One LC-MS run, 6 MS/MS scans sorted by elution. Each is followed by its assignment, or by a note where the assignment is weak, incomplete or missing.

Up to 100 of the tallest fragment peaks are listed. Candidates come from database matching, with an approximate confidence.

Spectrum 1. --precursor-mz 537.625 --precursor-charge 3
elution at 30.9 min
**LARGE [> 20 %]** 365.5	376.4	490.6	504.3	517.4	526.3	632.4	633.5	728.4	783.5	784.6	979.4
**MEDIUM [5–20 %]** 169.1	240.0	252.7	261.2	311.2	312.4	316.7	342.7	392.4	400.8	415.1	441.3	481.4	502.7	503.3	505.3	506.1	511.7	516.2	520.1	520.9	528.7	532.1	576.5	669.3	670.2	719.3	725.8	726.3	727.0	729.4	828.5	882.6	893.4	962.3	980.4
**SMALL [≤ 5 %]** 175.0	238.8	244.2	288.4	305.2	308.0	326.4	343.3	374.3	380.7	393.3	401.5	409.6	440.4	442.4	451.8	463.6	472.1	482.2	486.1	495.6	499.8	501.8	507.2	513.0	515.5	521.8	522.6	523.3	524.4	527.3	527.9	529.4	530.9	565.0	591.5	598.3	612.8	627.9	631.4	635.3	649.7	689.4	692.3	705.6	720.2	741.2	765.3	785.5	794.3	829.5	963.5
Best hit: [TMTpro]-AQQPVNEVEHR - 0.99
Observed mass: 1609.853 Da
Assignments:
- 252.7: b2 2+
- 312.4: y2
- 365.5: b4 2+
- 376.4: b1
- 392.4: y6 2+
- 441.3: y3
- 442.4: y3 13C
- 490.6: y8 2+
- 504.3: b2
- 505.3: b2 13C
- 632.4: b3
- 633.5: b3 13C
- 669.3: y5
- 719.3: b10 2+
- 783.5: y6
- 784.6: y6 13C
- 828.5: b5
- 829.5: b5 13C
- 882.6: y7
- 979.4: y8
- 980.4: y8 13C

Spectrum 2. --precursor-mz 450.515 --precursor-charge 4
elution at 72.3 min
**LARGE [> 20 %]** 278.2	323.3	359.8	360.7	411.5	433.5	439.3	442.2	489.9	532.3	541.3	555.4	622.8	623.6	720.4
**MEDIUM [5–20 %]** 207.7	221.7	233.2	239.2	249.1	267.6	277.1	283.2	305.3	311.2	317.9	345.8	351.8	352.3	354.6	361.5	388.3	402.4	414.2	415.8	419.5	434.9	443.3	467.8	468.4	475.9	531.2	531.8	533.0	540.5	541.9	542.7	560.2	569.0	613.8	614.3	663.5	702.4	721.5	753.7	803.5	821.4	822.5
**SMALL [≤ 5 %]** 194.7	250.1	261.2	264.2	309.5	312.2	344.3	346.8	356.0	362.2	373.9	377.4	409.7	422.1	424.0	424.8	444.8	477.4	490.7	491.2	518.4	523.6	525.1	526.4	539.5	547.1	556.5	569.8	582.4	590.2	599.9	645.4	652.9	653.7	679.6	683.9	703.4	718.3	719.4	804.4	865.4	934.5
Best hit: [TMTpro]-HIYFITGET[Dehydrated]K[TMTpro] - 0.80; alternatively [TMTpro]-HIYFITGE[Dehydrated]TK[TMTpro] - 0.10
The site of the modification is ambiguous.
Observed mass: 1798.031 Da
Assignments (top candidate):
- 221.7: b1 2+
- 267.6: y2 2+
- 278.2: b2 2+
- 359.8: b3 2+
- 402.4: y5-H2O 2+
- 411.5: y5 2+
- 414.2: a1
- 433.5: b4 2+
- 442.2: b1
- 443.3: b1 13C
- 467.8: y6 2+
- 489.9: b5 2+
- 540.5: b6 2+
- 541.3: y7 2+
- 555.4: b2
- 556.5: b2 13C
- 569.0: b7 2+
- 622.8: y8 2+
- 663.5: y3
- 718.3: b3
- 720.4: y4
- 721.5: y4 13C
- 821.4: y5
- 822.5: y5 13C
- 865.4: b4
- 934.5: y6

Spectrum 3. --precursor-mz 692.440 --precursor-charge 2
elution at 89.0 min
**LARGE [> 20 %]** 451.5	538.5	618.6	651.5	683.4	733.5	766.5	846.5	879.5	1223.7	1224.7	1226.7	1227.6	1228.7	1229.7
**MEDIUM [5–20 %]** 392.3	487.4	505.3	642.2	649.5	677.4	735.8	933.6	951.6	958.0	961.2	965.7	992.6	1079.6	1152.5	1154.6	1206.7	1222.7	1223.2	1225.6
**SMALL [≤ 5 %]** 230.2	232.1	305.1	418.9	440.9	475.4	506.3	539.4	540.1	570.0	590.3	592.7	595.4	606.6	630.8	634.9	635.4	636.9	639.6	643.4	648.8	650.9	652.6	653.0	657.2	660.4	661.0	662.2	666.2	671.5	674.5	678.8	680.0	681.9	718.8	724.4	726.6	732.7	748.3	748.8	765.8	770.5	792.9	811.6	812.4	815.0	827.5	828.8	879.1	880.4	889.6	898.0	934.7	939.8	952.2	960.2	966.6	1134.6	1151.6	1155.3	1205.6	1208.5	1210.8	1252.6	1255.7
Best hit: [TMTpro]-SILDLSK[TMTpro] - 0.99
Observed mass: 1382.865 Da
Assignments:
- 392.3: b1
- 451.5: y1
- 487.4: b2-H2O
- 505.3: b2
- 506.3: b2 13C
- 538.5: y2
- 539.4: y2 13C
- 618.6: b3
- 651.5: y3
- 652.6: y3 13C
- 683.4: precursor-H2O 2+
- 733.5: b4
- 766.5: y4
- 846.5: b5
- 879.5: y5
- 880.4: y5 13C
- 933.6: b6
- 934.7: b6 13C
- 992.6: y6

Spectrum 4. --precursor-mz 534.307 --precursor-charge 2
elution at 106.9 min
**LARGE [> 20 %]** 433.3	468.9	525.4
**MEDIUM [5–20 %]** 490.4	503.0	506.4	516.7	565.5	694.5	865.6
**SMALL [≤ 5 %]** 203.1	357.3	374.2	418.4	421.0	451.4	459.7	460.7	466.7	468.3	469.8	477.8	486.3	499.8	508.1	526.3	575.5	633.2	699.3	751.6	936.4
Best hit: [TMTpro]-LFEGNAL - 0.99
Observed mass: 1066.599 Da
Assignments:
- 203.1: y2
- 357.3: y4-NH3
- 418.4: b1
- 486.3: y5-NH3
- 525.4: precursor-H2O 2+
- 565.5: b2
- 694.5: b3
- 751.6: b4
- 865.6: b5
- 936.4: b6

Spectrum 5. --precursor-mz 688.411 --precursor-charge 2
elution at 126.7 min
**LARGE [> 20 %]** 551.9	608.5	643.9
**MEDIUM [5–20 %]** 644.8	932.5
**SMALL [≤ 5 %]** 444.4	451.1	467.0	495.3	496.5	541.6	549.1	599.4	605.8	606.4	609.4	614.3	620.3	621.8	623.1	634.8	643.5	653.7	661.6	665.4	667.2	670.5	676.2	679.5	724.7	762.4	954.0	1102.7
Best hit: [TMTpro]-DLSAAGIGLLAA - 0.90
Observed mass: 1374.807 Da
Assignments:
- 551.9: b9 2+
- 614.3: y7
- 679.5: precursor-H2O 2+
- 932.5: b7
- 1102.7: b9

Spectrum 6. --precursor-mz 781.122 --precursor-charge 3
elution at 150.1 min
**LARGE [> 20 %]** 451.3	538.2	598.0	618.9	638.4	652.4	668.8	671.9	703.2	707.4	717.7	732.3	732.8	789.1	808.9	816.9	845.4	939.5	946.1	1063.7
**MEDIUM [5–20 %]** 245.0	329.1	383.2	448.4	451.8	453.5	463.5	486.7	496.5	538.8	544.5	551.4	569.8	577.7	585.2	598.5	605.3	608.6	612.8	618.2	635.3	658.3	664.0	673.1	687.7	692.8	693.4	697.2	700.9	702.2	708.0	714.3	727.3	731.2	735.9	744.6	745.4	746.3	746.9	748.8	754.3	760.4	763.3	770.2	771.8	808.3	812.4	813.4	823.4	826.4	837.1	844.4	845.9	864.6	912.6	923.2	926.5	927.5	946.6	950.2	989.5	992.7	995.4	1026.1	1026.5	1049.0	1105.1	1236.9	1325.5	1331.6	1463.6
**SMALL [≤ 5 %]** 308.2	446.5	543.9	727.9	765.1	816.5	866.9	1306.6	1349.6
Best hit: IPC[Carbamidomethyl]VDAGLISPLVQLLNSK[TMTpro] - 0.99
Observed mass: 2340.344 Da
Assignments:
- 383.2: y4 2+
- 451.3: y1
- 538.2: y2
- 585.2: b5
- 618.9: b12 2+
- 635.3: y3-NH3
- 652.4: y3
- 658.3: y9 2+
- 668.8: b13 2+
- 702.2: y10 2+
- 732.3: b14 2+
- 789.1: b15 2+
- 808.3: b8-H2O
- 826.4: b8
- 845.4: b16 2+
- 939.5: b9
- 946.1: b18 2+
- 989.5: y6-NH3
- 1026.5: b10
- 1463.6: b14

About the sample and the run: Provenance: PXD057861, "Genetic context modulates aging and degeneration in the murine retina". The sample originates from Mus musculus. enzyme=trypsin. Measured on Orbitrap Eclipse (CID). Fragment masses are of low resolution, good to about 0.5 m/z.